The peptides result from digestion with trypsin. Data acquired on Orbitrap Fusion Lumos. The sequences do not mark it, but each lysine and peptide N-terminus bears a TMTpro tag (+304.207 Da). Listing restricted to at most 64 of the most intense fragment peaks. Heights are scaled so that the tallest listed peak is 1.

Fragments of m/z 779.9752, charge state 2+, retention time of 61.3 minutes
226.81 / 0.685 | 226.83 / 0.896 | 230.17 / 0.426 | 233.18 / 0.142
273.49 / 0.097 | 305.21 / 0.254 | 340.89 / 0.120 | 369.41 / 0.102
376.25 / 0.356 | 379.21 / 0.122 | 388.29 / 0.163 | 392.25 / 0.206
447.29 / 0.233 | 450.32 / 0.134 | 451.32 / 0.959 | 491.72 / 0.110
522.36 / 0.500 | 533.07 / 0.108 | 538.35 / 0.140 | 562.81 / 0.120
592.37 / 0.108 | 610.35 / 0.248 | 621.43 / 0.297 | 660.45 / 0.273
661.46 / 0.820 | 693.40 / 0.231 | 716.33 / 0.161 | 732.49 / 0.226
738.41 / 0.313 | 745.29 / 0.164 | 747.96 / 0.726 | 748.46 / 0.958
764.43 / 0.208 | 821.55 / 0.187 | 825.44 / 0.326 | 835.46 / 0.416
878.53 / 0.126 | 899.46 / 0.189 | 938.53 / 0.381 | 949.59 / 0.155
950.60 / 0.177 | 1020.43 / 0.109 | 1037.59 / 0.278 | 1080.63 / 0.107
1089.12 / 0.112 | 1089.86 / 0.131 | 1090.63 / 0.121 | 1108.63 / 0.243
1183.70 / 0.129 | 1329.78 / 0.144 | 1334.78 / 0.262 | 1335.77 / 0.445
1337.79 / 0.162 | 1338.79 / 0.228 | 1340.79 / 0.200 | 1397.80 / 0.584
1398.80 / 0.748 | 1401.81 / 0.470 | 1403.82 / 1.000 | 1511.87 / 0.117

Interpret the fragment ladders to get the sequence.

The precursor ion (m/z 779.9752, charge 2+) has a neutral mass of 1557.936 Da.

Take water plus a proton (19.018) as the start and read the y series from the C-terminus:
y1 451.32: +432.30 = K(+304.21)
y2 522.36: +71.04 = A
y3 621.43: +99.07 = V
y5 821.55: +200.12 = a gap, perhaps L/I + S, or T + V
y6 949.59: +128.04 = Q
y8 1183.70: +234.11 = a gap, perhaps A + Y, or F + S, or H + P
End of the y ladder to MH+: 375.24 = A with the terminal +304.21

b series, N-terminal end first, starting from the mass of a proton (1.007):
b1 376.25: +375.24 = A with the terminal +304.21
b2 447.29: +71.04 = A
b3 610.35: +163.06 = Y
b4 738.41: +128.06 = Q
b5 825.44: +87.03 = S
b6 938.53: +113.09 = L/I
b7 1037.59: +99.06 = V
b8 1108.63: +71.04 = A
Going from the last b ion to the whole peptide (MH+ minus water): 432.30 = K(+304.21)

The peptide assignment is AAYQSLVAK, for which the calculated mass is 1557.938 Da. The masses do not tell L from I, so that choice is not read from the ladders.

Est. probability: 99%
Fragment matches: y1 451.32; y2 522.36; y3 621.43; y5 821.55; y6 949.59; y8 1183.70; b1 376.25; b2 447.29; b3 610.35; b4 738.41; b5 825.44; b6 938.53; b7 1037.59; b8 1108.63; a8 1080.63; whole tag 305.21
Looks chimeric with: GM[Oxidation]TFAAPIK (2+), giving y3 661.46; y4 732.49; b6 899.46; y6 950.60